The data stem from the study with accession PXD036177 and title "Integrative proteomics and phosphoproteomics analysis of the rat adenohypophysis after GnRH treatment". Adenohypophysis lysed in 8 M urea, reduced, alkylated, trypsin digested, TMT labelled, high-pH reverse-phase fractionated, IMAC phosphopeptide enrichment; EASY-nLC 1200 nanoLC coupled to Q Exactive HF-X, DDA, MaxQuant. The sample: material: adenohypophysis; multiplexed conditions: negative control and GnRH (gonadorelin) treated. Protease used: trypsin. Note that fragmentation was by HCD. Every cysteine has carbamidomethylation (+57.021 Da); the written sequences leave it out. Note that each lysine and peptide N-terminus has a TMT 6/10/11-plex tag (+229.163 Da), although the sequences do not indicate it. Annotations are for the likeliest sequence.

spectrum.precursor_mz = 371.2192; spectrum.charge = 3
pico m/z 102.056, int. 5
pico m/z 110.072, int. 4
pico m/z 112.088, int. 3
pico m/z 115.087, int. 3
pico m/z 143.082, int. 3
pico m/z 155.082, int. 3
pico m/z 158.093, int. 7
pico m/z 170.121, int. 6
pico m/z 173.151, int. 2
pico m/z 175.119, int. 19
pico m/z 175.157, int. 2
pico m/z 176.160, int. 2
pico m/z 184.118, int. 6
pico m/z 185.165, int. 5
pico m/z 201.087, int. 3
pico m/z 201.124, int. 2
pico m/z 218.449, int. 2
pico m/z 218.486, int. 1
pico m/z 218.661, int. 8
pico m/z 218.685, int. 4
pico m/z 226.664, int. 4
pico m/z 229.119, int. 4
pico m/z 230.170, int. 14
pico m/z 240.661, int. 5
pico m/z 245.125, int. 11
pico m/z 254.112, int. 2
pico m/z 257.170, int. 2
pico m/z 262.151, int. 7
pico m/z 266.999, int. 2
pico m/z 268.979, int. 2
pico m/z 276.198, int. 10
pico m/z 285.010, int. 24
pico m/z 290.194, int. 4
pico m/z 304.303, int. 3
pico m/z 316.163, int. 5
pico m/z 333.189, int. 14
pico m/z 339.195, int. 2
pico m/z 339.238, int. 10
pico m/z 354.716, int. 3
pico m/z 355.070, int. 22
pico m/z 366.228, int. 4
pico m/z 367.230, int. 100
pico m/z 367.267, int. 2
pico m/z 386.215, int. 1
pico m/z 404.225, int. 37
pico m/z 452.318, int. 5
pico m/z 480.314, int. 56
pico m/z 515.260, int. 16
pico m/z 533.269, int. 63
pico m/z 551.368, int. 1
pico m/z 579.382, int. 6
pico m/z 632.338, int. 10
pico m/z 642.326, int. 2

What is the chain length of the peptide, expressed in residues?
Residues: 8.

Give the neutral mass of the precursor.
That works out to 1110.636 Da: (m/z − 1.00728) × 3.

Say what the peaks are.
- y1, 175.119
- y2, 262.151
- y3, 333.189
- y4, 404.225
- y5, 533.269
- y6, 632.338
- b1, 367.230
- b1^2, 184.118
- b2, 480.314
- b2^2, 240.661
- b3, 579.382
- b3^2, 290.194
- b4^2, 354.716
- y1-NH3, 158.093
- y2-NH3, 245.125
- y3-NH3, 316.163
- y4-H2O, 386.215
- y5-H2O, 515.260
- a1, 339.238
- a2, 452.318
- internal-AA-CO, 115.087
- internal-AA, 143.082
- internal-EA, 201.087
- internal-VE-CO, 201.124
- internal-VE, 229.119
- imm(E), 102.056
- imm(H), 110.072
- imm(R-NH3), 112.088
- cleaved tag, 230.170

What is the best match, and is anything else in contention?
HLVEAASR
Estimated probability: 0.99

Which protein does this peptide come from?
Sec1 family domain containing 2 (Scfd2, Q5U2R9), residues 362 to 369 (shared; other genes: 1).

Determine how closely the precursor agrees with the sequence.
m/z (calc) = 371.2189; error = +0.8 ppm.

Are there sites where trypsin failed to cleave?
No.